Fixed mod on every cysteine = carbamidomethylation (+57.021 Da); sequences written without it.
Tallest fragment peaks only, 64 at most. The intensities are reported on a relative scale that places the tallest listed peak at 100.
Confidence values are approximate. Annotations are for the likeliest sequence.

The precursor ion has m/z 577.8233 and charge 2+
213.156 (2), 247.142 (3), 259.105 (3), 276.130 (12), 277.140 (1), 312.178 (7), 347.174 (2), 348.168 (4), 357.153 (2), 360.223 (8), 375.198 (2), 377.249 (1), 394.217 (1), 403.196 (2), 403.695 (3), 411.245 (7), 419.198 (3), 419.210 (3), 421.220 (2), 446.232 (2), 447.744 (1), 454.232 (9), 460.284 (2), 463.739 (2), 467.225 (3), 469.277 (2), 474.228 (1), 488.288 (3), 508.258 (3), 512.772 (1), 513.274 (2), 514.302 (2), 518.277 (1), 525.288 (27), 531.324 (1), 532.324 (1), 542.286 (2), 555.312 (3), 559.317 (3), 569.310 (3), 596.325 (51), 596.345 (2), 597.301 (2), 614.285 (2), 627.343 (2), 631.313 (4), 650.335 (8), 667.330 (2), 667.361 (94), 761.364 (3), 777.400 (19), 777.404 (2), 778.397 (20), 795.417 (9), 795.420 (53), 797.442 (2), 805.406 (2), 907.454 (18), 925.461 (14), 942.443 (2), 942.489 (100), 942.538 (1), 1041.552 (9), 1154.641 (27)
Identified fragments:
y2	312.18
y3	411.25
y4	525.29
y5	596.33
y6	667.36
y7	795.42
y8	942.49
y9	1041.55
b2	213.16
b3	360.22
b4	488.29
b5	559.32
y3-NH3	394.22
y4-NH3	508.26
y6-NH3	650.34
y7-NH3	778.40
y8-NH3	925.46
y9-NH3^2	512.77
a5	531.32
precursor-NH3^2	569.31
precursor	1154.64
internal VF	247.14
Match: LVFQAANVHR (very strong, 99%)
PTMs: none; Theoretical neutral mass: 1153.6356 Da; Precursor error: -3.1 ppm; Share of listed intensity explained: 75%; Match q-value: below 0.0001; Protein: Biotin synthase (bioB, B8H640); Protein positions: 28-37; Neutral mass: 1153.632 Da

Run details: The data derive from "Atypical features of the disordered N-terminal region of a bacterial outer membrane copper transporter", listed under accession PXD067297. The sample material stems from Caulobacter vibrioides NA1000. Recorded for this sample: strain: NA1000; medium: PYE. Proteins were cut into peptides with trypsin. Acquisition instrument: timsTOF Pro.